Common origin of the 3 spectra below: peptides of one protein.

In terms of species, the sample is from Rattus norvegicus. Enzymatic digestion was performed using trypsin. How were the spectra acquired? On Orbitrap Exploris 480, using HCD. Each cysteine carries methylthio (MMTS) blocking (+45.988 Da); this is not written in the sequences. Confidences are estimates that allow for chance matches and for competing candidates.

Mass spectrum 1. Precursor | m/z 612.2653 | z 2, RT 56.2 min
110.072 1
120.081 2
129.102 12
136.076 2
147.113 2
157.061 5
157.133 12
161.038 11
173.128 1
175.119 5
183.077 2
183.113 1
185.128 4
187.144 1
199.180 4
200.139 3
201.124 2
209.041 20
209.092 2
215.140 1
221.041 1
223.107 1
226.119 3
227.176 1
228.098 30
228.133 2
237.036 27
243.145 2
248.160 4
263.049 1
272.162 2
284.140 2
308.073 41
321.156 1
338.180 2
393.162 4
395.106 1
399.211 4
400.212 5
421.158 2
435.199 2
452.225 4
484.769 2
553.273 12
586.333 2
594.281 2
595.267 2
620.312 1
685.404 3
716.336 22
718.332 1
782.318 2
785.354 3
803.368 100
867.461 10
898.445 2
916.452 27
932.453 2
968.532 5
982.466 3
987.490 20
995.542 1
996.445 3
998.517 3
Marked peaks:
| m/z | ion |
|---|---|
| 175.119 | y1 |
| 338.180 | y2 |
| 452.225 | y3 |
| 553.273 | y4 |
| 716.336 | y5 |
| 803.368 | y6 |
| 916.452 | y7 |
| 987.490 | y8 |
| 237.036 | b2 |
| 308.073 | b3 |
| 421.158 | b4 |
| 321.156 | y2-NH3 |
| 435.199 | y3-NH3 |
| 785.354 | y6-H2O |
| 898.445 | y7-H2O |
| 209.041 | a2 |
| 393.162 | a4 |
| 157.133 | int AI-CO |
| 173.128 | int IS-CO |
| 183.113 | int IS-H2O |
| 185.128 | int AI |
| 201.124 | int IS |
| 221.041 | int CA |
| 272.162 | int AIS |
| 136.076 | Y immonium |
What it could be: {"SCAISYTNYR": "99%"}

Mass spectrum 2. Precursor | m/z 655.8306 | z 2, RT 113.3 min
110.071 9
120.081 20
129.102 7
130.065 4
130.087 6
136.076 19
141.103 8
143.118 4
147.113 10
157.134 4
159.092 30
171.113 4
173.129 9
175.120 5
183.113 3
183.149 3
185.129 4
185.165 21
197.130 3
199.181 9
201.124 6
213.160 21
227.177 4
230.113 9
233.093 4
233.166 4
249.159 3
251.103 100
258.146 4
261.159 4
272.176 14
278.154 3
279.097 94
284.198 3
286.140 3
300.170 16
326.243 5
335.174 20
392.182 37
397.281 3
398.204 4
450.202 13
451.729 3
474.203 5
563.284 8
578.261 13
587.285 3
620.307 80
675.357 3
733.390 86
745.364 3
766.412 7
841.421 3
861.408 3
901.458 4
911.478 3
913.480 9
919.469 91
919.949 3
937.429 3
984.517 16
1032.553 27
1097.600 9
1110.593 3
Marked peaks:
| m/z | ion |
|---|---|
| 147.113 | y1 |
| 278.154 | y2 |
| 335.174 | y3 |
| 450.202 | y4 |
| 563.284 | y5 |
| 620.307 | y6 |
| 733.390 | y7 |
| 919.469 | y8 |
| 1032.553 | y9 |
| 279.097 | b2 |
| 392.182 | b3 |
| 578.261 | b4 |
| 129.102 | y1-H2O |
| 130.087 | y1-NH3 |
| 901.458 | y8-H2O |
| 451.729 | y8-NH3++ |
| 251.103 | a2 |
| 143.118 | int LG-CO |
| 171.113 | int LG |
| 272.176 | int LW-CO |
| 284.198 | int LGL |
| 286.140 | int GLD |
| 300.170 | int LW |
| 136.076 | Y immonium |
| 159.092 | W immonium |
What it could be: {"DYLWLGLDGMK": "99%"}

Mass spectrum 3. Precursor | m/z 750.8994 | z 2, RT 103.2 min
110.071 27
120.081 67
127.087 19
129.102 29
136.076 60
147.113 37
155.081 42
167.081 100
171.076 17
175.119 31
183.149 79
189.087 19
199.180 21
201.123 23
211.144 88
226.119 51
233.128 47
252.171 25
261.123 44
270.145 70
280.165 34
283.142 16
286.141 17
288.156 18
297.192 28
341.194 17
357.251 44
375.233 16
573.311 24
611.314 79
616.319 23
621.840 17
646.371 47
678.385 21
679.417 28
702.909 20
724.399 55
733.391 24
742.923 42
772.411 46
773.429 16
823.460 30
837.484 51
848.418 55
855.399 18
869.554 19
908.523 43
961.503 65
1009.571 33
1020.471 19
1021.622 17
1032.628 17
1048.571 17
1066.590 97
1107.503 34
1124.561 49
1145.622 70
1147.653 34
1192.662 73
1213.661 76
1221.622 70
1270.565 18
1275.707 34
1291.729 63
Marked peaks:
| m/z | ion |
|---|---|
| 175.119 | y1 |
| 375.233 | y3 |
| 724.399 | y6 |
| 837.484 | y7 |
| 908.523 | y8 |
| 1009.571 | y9 |
| 1066.590 | y10 |
| 1213.661 | y11 |
| 189.087 | b2 |
| 288.156 | b3 |
| 1048.571 | y10-H2O |
| 171.076 | b2-H2O |
| 270.145 | b3-H2O |
| 120.081 | F immonium |
| 136.076 | Y immonium |
What it could be: {"STVFGTALSYVSLR": "90%"}

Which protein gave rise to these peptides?
Lanosterol synthase (Lss, P48450).

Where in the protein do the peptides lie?
STVFGTALSYVSLR (150-163), DYLWLGLDGMK (368-378), SCAISYTNYR (700-709).

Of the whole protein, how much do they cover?
In residues: 35 of 733, or 5%.